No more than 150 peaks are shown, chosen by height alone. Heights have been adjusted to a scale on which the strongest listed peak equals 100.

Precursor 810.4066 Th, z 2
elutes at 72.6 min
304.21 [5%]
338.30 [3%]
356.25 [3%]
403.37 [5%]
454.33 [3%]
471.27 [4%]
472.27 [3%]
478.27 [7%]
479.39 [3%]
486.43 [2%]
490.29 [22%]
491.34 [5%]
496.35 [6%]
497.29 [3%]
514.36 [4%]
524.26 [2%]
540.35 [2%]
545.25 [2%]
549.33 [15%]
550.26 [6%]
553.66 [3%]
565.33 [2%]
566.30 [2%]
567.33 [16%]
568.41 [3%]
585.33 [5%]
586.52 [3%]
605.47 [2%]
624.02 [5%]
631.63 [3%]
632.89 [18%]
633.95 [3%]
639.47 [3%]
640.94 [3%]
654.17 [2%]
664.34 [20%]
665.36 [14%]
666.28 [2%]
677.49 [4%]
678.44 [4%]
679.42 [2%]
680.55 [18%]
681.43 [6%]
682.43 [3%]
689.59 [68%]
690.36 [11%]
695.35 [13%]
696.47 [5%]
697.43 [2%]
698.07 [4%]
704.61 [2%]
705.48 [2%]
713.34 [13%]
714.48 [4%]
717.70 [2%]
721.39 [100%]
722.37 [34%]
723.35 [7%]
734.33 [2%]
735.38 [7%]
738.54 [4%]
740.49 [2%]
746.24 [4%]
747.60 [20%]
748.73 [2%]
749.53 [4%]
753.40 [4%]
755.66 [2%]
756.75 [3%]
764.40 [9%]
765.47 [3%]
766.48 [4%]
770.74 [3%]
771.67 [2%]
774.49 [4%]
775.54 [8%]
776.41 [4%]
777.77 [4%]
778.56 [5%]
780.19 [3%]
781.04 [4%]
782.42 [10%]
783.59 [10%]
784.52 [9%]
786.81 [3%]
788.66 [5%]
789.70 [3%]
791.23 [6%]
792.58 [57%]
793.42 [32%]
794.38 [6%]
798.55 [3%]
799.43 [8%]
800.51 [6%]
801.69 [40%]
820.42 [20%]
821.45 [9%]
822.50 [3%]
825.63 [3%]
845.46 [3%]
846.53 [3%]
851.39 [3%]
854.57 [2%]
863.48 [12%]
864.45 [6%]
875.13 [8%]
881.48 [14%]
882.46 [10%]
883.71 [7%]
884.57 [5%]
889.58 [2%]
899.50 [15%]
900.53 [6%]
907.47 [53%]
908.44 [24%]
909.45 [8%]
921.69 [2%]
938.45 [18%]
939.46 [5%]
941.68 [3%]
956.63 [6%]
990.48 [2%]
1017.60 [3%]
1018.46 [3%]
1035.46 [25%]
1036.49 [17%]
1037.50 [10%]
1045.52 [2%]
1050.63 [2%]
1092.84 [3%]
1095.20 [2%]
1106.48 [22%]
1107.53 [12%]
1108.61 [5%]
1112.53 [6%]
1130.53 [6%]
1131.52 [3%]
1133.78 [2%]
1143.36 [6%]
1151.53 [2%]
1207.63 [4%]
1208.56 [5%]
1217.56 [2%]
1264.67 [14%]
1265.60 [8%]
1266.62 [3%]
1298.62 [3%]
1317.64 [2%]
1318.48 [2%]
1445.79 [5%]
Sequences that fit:
#1 EILGTAQSVGC(+71.04)SVER: 0.90
Formula: C66H114N20O25S | Theoretical neutral mass: 1618.7985 Da | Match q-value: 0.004 | Precursor neutral mass: 1618.799 Da
Explained peaks: 304.21 y2; 338.30 b3-H2O; 356.25 b3; 403.37 y3; 490.29 y4; 491.34 y4 M+1; 496.35 b5-H2O; 514.36 b5; 567.33 b6-H2O; 568.41 b6-H2O M+1; 585.33 b6; 632.89 y12++; 664.34 y5; 680.55 y13-H2O++; 689.59 y13++; 695.35 b7-H2O; 713.34 b7; 714.48 b7 M+1; 721.39 y6; 722.37 y6 M+1; 782.42 b8-H2O; 801.69 precursor-H2O++; 820.42 y7; 821.45 y7 M+1; 881.48 b9-H2O; 899.50 b9; 900.53 b9 M+1; 907.47 y8; 908.44 y8 M+1; 938.45 b10-H2O; 1018.46 y9-NH3; 1035.46 y9; 1036.49 y9 M+1; 1106.48 y10; 1107.53 y10 M+1; 1112.53 b11-H2O; 1130.53 b11; 1131.52 b11 M+1; 1207.63 y11; 1217.56 b12; 1264.67 y12; 1265.60 y12 M+1; 1298.62 b13-H2O; 1445.79 b14

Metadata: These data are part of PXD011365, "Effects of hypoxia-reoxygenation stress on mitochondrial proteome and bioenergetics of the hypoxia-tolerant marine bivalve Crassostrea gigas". The sample material stems from Magallana gigas. Recorded for this sample: material: gill mitochondria; extract: phosphoprotein-enriched mitochondrial proteins. The peptides come from proteins digested with trypsin. The technique used to fragment the peptides was CID. Fragment tolerance: 0.5 m/z.